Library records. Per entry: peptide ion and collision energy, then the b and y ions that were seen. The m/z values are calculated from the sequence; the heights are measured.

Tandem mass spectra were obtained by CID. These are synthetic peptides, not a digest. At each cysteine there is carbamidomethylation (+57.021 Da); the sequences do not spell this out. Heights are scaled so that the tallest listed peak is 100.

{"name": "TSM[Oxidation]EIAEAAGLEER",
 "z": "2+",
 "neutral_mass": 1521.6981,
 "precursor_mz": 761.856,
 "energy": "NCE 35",
 "peak_list": [[304.162,4,"y2"],[433.204,11,"y3"],[465.165,3,"b4"],[546.288,6,"y4"],[578.249,9,"b5"],[594.299,2,"y11²⁺"],[603.310,35,"y5"],[649.286,8,"b6"],[667.816,100,"y12²⁺"],[674.347,19,"y6"],[711.332,3,"y13²⁺"],[745.384,17,"y7"],[778.329,5,"b7"],[849.366,8,"b8"],[874.427,16,"y8"],[920.403,16,"b9"],[945.464,30,"y9"],[977.424,4,"b10"],[1058.548,6,"y10"],[1090.509,8,"b11"],[1187.590,4,"y11"],[1219.551,3,"b12"],[1348.594,5,"b13"]]}

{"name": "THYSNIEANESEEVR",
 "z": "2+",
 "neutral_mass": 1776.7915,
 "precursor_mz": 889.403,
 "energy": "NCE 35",
 "peak_list": [[274.187,8,"y2"],[402.177,31,"b3"],[403.230,14,"y3"],[489.209,7,"b4"],[532.273,7,"y4"],[603.252,12,"b5"],[619.305,23,"y5"],[688.292,7,"b12²⁺"],[716.336,48,"b6"],[748.347,12,"y6"],[770.350,7,"y13²⁺"],[838.879,18,"y14²⁺"],[845.379,36,"b7"],[862.390,43,"y7"],[916.416,18,"b8"],[933.427,50,"y8"],[1030.459,9,"b9"],[1062.470,100,"y9"],[1159.501,14,"b10"],[1175.554,27,"y10"],[1246.533,4,"b11"],[1289.597,19,"y11"],[1375.576,7,"b12"],[1376.629,58,"y12"],[1504.619,12,"b13"],[1539.692,72,"y13"],[1603.687,8,"b14"]]}

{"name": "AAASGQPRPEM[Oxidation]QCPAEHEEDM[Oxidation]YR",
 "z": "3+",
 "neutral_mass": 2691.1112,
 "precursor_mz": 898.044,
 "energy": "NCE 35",
 "peak_list": [[485.218,37,"y3"],[486.231,16,"b6"],[498.198,21,"y7²⁺"],[600.245,11,"y4"],[646.764,42,"y10²⁺"],[700.806,11,"b13²⁺"],[726.780,16,"y11²⁺"],[729.287,21,"y5"],[739.385,16,"b8"],[784.851,11,"b15²⁺"],[849.372,21,"b16²⁺"],[858.330,42,"y6"],[864.327,16,"y13²⁺"],[917.902,16,"b17²⁺"],[965.480,21,"b10"],[977.374,11,"y15²⁺"],[982.423,21,"b18²⁺"],[995.389,47,"y7"],[1046.944,16,"b19²⁺"],[1104.458,100,"b20²⁺"],[1124.431,11,"y8"],[1177.975,11,"b21²⁺"],[1195.468,5,"y9"],[1196.491,21,"y19²⁺"],[1240.574,32,"b12"],[1259.507,11,"b22²⁺"],[1275.526,16,"y21²⁺"],[1292.521,42,"y10"],[1400.604,16,"b13"],[1697.737,5,"b16"]]}

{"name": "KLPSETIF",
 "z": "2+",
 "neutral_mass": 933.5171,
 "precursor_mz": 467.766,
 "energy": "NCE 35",
 "peak_list": [[166.086,43,"y1"],[242.186,11,"b2"],[279.170,3,"y2"],[380.218,9,"y3"],[385.226,12,"b7²⁺"],[555.314,8,"b5"],[596.293,2,"y5"],[656.361,9,"b6"],[693.345,20,"y6"],[769.445,100,"b7"]]}

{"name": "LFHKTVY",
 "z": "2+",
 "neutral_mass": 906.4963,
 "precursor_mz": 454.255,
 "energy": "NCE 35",
 "peak_list": [[182.081,26,"y1"],[261.160,18,"b2"],[281.150,4,"y2"],[324.179,100,"y5²⁺"],[363.719,48,"b6²⁺"],[398.219,52,"b3"],[510.292,20,"y4"],[526.314,6,"b4"],[627.361,5,"b5"],[647.351,89,"y5"],[726.430,24,"b6"],[794.420,5,"y6"]]}

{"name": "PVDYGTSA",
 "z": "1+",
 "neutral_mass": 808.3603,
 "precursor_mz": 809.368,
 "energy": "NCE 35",
 "peak_list": [[312.155,52,"b3"],[335.156,1,"y4"],[475.219,51,"b4"],[498.219,40,"y5"],[532.240,42,"b5"],[613.246,26,"y6"],[633.288,70,"b6"],[712.315,2,"y7"],[720.320,100,"b7"]]}

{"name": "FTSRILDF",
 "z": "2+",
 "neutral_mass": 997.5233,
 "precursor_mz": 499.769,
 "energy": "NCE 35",
 "peak_list": [[166.086,27,"y1"],[249.123,16,"b2"],[281.113,50,"y2"],[303.174,2,"b5²⁺"],[336.155,2,"b3"],[359.716,5,"b6²⁺"],[375.711,4,"y6²⁺"],[394.197,11,"y3"],[417.229,56,"b7²⁺"],[426.235,10,"y7²⁺"],[492.257,6,"b4"],[507.281,1,"y4"],[605.341,20,"b5"],[663.382,5,"y5"],[718.425,100,"b6"],[750.414,59,"y6"],[833.452,69,"b7"],[851.462,9,"y7"]]}

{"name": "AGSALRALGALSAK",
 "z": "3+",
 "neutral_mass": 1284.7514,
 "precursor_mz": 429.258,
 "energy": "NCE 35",
 "peak_list": [[129.066,3,"b2"],[216.098,3,"b3"],[245.155,3,"y5²⁺"],[273.666,12,"y6²⁺"],[287.135,6,"b4"],[305.182,12,"y3"],[314.182,3,"b7²⁺"],[330.208,15,"y7²⁺"],[365.727,3,"y8²⁺"],[370.724,42,"b8²⁺"],[400.219,45,"b5"],[418.266,15,"y4"],[443.777,21,"y9²⁺"],[489.303,9,"y5"],[491.296,3,"b11²⁺"],[500.319,64,"y10²⁺"],[535.838,42,"y11²⁺"],[546.325,100,"y6"],[556.320,6,"b6"],[570.330,12,"b13²⁺"],[579.354,97,"y12²⁺"],[607.864,36,"y13²⁺"],[627.357,6,"b7"],[659.409,3,"y7"]]}

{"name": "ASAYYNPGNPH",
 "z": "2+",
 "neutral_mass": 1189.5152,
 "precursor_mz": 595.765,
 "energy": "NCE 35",
 "peak_list": [[230.114,3,"b3"],[253.130,19,"y2"],[367.172,13,"y3"],[393.177,15,"b4"],[399.680,2,"y7²⁺"],[424.194,5,"y4"],[481.212,16,"y8²⁺"],[516.730,38,"y9²⁺"],[521.247,100,"y5"],[556.240,28,"b5"],[560.246,8,"y10²⁺"],[635.290,64,"y6"],[670.283,36,"b6"],[767.336,3,"b7"],[798.353,66,"y7"],[824.357,14,"b8"],[938.400,23,"b9"],[961.416,18,"y8"],[1032.453,5,"y9"]]}

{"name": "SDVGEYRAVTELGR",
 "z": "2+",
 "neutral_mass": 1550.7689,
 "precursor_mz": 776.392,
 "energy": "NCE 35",
 "peak_list": [[345.224,4,"y3"],[532.796,15,"y9²⁺"],[575.315,2,"y5"],[674.383,1,"y6"],[675.362,100,"y12²⁺"],[745.420,4,"y7"],[977.469,1,"b9"],[1207.559,5,"b11"],[1377.664,1,"b13"]]}

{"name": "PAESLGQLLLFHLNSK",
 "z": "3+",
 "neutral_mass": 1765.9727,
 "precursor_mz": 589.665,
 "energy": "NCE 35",
 "peak_list": [[169.097,2,"b2"],[234.145,2,"y2"],[298.140,8,"b3"],[299.669,4,"y5²⁺"],[348.188,6,"y3"],[373.203,5,"y6²⁺"],[385.172,5,"b4"],[429.745,10,"y7²⁺"],[461.272,10,"y4"],[486.287,6,"y8²⁺"],[498.256,7,"b5"],[542.829,4,"y9²⁺"],[598.331,14,"y5"],[606.859,1,"y10²⁺"],[635.369,36,"y11²⁺"],[653.861,10,"b12²⁺"],[683.336,11,"b7"],[691.911,16,"y12²⁺"],[710.403,4,"b13²⁺"],[735.427,44,"y13²⁺"],[745.399,33,"y6"],[767.425,3,"b14²⁺"],[796.420,20,"b8"],[799.949,100,"y14²⁺"],[810.941,2,"b15²⁺"],[835.467,55,"y15²⁺"],[858.483,27,"y7"],[909.504,11,"b9"],[971.567,11,"y8"],[1022.588,4,"b10"],[1084.651,3,"y9"]]}